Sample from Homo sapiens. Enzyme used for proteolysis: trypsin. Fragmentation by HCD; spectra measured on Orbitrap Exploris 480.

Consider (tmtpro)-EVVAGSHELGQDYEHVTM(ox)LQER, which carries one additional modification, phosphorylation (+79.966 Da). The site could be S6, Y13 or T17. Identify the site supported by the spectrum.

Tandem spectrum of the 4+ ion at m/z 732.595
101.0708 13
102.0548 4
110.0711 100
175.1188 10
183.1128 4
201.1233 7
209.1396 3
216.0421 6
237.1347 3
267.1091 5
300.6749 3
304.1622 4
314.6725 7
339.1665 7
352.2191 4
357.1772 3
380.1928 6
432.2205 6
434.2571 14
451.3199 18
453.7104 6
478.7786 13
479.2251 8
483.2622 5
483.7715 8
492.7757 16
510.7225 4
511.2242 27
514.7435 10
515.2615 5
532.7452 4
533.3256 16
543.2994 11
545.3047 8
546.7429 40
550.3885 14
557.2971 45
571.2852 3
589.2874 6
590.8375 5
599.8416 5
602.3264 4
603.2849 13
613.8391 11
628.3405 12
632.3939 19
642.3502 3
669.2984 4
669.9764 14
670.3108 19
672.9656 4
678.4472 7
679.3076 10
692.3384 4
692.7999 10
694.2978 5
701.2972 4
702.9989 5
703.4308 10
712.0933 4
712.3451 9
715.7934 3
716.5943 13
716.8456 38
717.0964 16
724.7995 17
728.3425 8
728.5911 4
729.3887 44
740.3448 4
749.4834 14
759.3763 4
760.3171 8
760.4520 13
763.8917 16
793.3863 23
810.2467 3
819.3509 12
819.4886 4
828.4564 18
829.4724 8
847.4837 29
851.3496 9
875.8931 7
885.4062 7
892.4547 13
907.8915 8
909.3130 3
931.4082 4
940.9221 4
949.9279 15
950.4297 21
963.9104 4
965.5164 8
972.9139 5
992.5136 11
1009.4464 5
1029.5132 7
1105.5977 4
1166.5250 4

Localization to Y13 is in line with y6 at 793.3863, y7 at 892.4547 and b14^2 at 949.9279; localization to T17 is not. There is a fit between b7^2 at 492.7757, b8^2 at 557.2971 and b6 at 847.4837 and Y13, and none between b7^2 at 492.7757, b8^2 at 557.2971 and b6 at 847.4837 and S6. The modification lies on Y13, hence (tmtpro)-EVVAGSHELGQDY(ph)EHVTM(ox)LQER.

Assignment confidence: 0.99
Identified fragments: 110.0711 imm(H), 557.2971 b8^2, 729.3887 y6-CH4SO, 716.8456 p-CH4SO^4 M+1, 847.4837 b6, 793.3863 y6, 950.4297 b14^2 M+1, 632.3939 b3, 828.4564 y7-CH4SO, 717.0964 p-CH4SO^4 M+2, 533.3256 b2, 492.7757 b7^2, 763.8917 b12^2, 949.9279 b14^2, 434.2571 b1, 716.5943 p-CH4SO^4, 101.0708 imm(Q), 892.4547 y7, 760.4520 b5, 819.3509 y13-CH4SO^2, 628.3405 y5-CH4SO, 613.8391 b9^2, 703.4308 b4, 175.1188 y1, 679.3076 b15^3, 851.3496 y13^2, 728.3425 p-NH3^4, 907.8915 y14^2, 965.5164 y8-CH4SO, 483.7715 b7-H2O^2, 829.4724 b6-H2O, 545.3047 y4, 1029.5132 y8, 875.8931 y14-CH4SO^2, 885.4062 b13^2, 201.1233 internal-VT, 380.1928 internal-HEL, 432.2205 y3, 216.0421 imm(Y(ph)), 694.2978 y16^3, 515.2615 y8^2, 483.2622 y8-CH4SO^2, 1009.4464 b15-H2O^2, 267.1091 internal-HE, 102.0548 imm(E), 692.3384 y5, 728.5911 p-NH3^4 M+1, 701.2972 y10^2, 669.2984 y10-CH4SO^2, 940.9221 b14-H2O^2, 819.4886 a6, 304.1622 y2, 183.1128 internal-VT-H2O, 209.1396 internal-HV-CO, 642.3502 b10^2, 237.1347 internal-HV